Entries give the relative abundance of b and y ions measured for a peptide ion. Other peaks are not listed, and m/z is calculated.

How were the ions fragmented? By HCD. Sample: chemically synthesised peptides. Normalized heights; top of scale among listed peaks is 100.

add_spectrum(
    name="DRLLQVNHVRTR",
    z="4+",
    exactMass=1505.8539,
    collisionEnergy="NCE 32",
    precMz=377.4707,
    mass_to_charge=[175.12, 223.47, 261.48, 266.17, 272.14, 276.17, 313.68, 326.18, 334.70, 385.22, 391.72, 432.27, 441.26, 488.77, 498.30, 505.29, 531.34, 561.83, 626.36, 668.40, 725.43, 782.44],
    I=[21, 2, 2, 8, 95, 7, 2, 20, 33, 100, 90, 7, 100, 17, 67, 42, 5, 2, 24, 1, 4, 1],
    ann=["y1", "y5³⁺", "y6³⁺", "y4²⁺", "b2", "y2", "b5²⁺", "b8³⁺", "y5²⁺", "b3", "y6²⁺", "y3", "y7²⁺", "b8²⁺", "b4", "y8²⁺", "y4", "y9²⁺", "b5", "y5", "b6", "y6"]
)

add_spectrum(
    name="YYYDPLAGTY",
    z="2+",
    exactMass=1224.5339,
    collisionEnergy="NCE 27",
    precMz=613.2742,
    mass_to_charge=[182.08, 283.13, 327.13, 340.15, 605.22, 621.32, 702.28, 815.36, 886.40, 1044.47],
    I=[100, 27, 31, 7, 16, 20, 6, 13, 19, 14],
    ann=["y1", "y2", "b2", "y3", "b4", "y6", "b5", "b6", "b7", "b9"]
)

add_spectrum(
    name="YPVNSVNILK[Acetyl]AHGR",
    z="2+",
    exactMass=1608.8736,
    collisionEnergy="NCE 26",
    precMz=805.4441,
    mass_to_charge=[175.12, 232.14, 261.12, 369.20, 440.24, 610.34, 625.85, 660.34, 675.39, 723.43, 723.91, 836.51, 887.46, 950.55, 1049.62, 1136.65, 1250.70, 1349.76, 1378.75],
    I=[7, 9, 25, 23, 37, 25, 28, 7, 21, 31, 100, 11, 9, 47, 21, 27, 54, 10, 8],
    ann=["y1", "y2", "b2", "y3", "y4", "y5", "y11²⁺", "b6", "y12²⁺", "y6", "y13²⁺", "y7", "b8", "y8", "y9", "y10", "y11", "y12", "b12"]
)

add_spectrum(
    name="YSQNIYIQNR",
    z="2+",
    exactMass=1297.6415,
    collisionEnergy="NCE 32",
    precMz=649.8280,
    mass_to_charge=[175.12, 251.10, 289.16, 379.16, 417.22, 493.20, 530.30, 606.29, 693.37, 806.45, 920.49, 1048.55, 1135.59],
    I=[6, 6, 8, 3, 26, 10, 32, 7, 100, 25, 39, 10, 7],
    ann=["y1", "b2", "y2", "b3", "y3", "b4", "y4", "b5", "y5", "y6", "y7", "y8", "y9"]
)

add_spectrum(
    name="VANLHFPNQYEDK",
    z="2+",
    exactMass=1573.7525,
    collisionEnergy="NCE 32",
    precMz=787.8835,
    mass_to_charge=[147.11, 171.11, 262.14, 285.16, 391.18, 398.24, 447.24, 511.26, 520.74, 535.30, 554.25, 589.27, 645.81, 682.37, 702.83, 738.35, 796.35, 893.40, 1021.52, 1040.47, 1177.53, 1184.58, 1290.61, 1313.63, 1404.65, 1428.65],
    I=[16, 14, 29, 48, 9, 11, 1, 4, 1, 38, 16, 17, 4, 42, 9, 12, 6, 100, 9, 58, 33, 3, 3, 6, 2, 3],
    ann=["y1", "b2", "y2", "b3", "y3", "b4", "b8²⁺", "b9²⁺", "y8²⁺", "b5", "y4", "y9²⁺", "y10²⁺", "b6", "y11²⁺", "y12²⁺", "y6", "y7", "b9", "y8", "y9", "b10", "y10", "b11", "y11", "b12"]
)

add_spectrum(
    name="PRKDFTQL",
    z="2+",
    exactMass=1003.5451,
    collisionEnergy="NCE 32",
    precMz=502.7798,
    mass_to_charge=[132.10, 254.16, 260.16, 373.20, 437.23, 497.28, 644.35, 745.40, 873.46],
    I=[68, 35, 30, 76, 100, 88, 79, 71, 52],
    ann=["y1", "b2", "y2", "b6²⁺", "b7²⁺", "b4", "b5", "b6", "b7"]
)

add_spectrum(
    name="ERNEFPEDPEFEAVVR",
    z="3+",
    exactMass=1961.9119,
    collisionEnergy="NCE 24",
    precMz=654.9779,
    mass_to_charge=[175.12, 274.19, 338.66, 360.71, 373.26, 387.18, 444.29, 451.70, 473.75, 509.22, 529.24, 531.27, 557.74, 573.34, 622.26, 644.31, 676.30, 695.80, 717.85, 720.40, 760.32, 795.84, 849.45, 902.40, 946.50, 1017.43, 1061.53, 1190.57, 1243.52, 1287.62],
    I=[4, 3, 2, 5, 6, 7, 19, 2, 100, 9, 11, 18, 4, 22, 7, 29, 70, 5, 3, 41, 4, 1, 15, 20, 48, 70, 14, 4, 10, 4],
    ann=["y1", "y2", "b5²⁺", "y6²⁺", "y3", "b6²⁺", "y4", "b7²⁺", "y8²⁺", "b8²⁺", "b4", "y9²⁺", "b9²⁺", "y5", "b10²⁺", "y11²⁺", "b5", "b11²⁺", "y12²⁺", "y6", "b12²⁺", "b13²⁺", "y7", "b7", "y8", "b8", "y9", "y10", "b10", "y11"]
)

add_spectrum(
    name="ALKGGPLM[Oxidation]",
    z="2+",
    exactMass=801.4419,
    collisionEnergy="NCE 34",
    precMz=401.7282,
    mass_to_charge=[166.05, 185.13, 262.66, 279.14, 370.24, 376.19, 427.27, 433.21, 490.23, 524.32, 618.33, 637.40, 731.41],
    I=[100, 9, 3, 10, 3, 14, 22, 5, 5, 6, 32, 12, 5],
    ann=["y1", "b2", "b6²⁺", "y2", "b4", "y3", "b5", "y4", "y5", "b6", "y6", "b7", "y7"]
)

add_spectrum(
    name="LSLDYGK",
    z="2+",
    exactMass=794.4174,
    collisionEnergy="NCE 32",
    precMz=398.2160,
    mass_to_charge=[147.11, 201.12, 204.13, 367.20, 482.22, 595.31, 682.34],
    I=[53, 36, 67, 100, 47, 35, 82],
    ann=["y1", "b2", "y2", "y3", "y4", "y5", "y6"]
)

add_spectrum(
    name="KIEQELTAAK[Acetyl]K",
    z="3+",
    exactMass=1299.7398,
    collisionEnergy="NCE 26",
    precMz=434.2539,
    mass_to_charge=[147.11, 230.15, 242.19, 280.67, 314.67, 317.22, 371.23, 388.26, 421.73, 459.29, 499.29, 560.34, 577.82, 628.33, 673.42, 741.41, 842.46],
    I=[4, 4, 3, 10, 7, 18, 6, 43, 15, 59, 13, 100, 3, 79, 8, 18, 3],
    ann=["y1", "y4²⁺", "b2", "y5²⁺", "b5²⁺", "y2", "b3", "y3", "b7²⁺", "y4", "b4", "y5", "b10²⁺", "b5", "y6", "b6", "b7"]
)

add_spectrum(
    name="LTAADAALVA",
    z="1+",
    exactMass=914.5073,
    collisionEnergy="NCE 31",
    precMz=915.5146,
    mass_to_charge=[189.12, 215.14, 286.18, 357.21, 472.24, 543.28, 614.31, 727.40, 826.47],
    I=[3, 10, 10, 19, 28, 39, 100, 29, 5],
    ann=["y2", "b2", "b3", "b4", "b5", "b6", "b7", "b8", "b9"]
)